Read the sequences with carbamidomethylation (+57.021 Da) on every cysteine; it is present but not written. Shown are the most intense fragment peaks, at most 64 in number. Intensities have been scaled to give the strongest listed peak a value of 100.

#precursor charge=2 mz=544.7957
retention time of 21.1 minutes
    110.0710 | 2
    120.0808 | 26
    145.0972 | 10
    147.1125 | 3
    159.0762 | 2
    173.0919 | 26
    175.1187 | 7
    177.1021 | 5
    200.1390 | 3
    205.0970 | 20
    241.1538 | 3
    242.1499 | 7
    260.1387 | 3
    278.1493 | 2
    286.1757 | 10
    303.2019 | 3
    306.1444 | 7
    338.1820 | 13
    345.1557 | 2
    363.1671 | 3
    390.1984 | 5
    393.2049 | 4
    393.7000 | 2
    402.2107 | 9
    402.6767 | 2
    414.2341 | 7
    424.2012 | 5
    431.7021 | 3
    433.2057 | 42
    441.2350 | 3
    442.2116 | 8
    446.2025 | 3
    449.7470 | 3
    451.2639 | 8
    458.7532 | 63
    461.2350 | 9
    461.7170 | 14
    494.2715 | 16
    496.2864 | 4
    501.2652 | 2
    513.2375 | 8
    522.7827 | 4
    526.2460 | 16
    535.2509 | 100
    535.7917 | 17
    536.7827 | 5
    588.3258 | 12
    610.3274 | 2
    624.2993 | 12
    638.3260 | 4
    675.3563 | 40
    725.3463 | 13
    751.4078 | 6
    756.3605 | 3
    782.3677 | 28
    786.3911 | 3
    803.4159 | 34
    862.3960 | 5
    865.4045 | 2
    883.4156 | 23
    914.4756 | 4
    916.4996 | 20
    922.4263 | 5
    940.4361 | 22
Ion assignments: 175.12 [y1], 338.18 [y2], 451.26 [y3], 588.33 [y4], 675.36 [y5], 803.42 [y6], 402.21 [y6++], 916.50 [y7], 458.75 [y7++], 494.27 [y8++], 173.09 [b2], 286.18 [b3], 414.23 [b4], 501.27 [b5], 638.33 [b6], 751.41 [b7], 914.48 [b8], 786.39 [y6-NH3], 393.20 [y6-H2O++], 393.70 [y6-NH3++], 449.75 [y7-H2O++], 145.10 [a2], 610.33 [a6], 535.79 [p-H2O++], 242.15 [int LQ], 110.07 [Imm-H]
Peptide: TALQSHIYR
P(correct): 0.99
PTMs: none | Calculated mass: 1087.5774 Da | Precursor error: -0.5 ppm | Matched intensity: 44% | Order not fixed by the main ion series: none

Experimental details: The sample: run type: standard. The fragmentation method was HCD. The peptides are synthetic standards.